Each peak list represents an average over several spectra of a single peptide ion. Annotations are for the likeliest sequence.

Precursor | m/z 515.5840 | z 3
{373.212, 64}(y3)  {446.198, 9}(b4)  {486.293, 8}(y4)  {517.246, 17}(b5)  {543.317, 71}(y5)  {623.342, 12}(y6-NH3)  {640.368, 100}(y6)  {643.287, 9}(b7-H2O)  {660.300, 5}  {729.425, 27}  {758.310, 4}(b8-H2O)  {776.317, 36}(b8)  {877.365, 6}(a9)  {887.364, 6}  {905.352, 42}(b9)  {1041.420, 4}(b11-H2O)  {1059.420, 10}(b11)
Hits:
  KDMAAGSDEPGLPTR, probability 99%
PTMs: none
Molecular formula: C63H105N19O24S
Theoretical neutral mass: 1543.7301 Da
Share of listed intensity explained: 91%
Bonds covered: 7 of 14
Order not fixed by the main ion series: K1-A4, G6-D8, P13-R15

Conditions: Sample origin: Zea mays. Ion dissociation was performed by CID.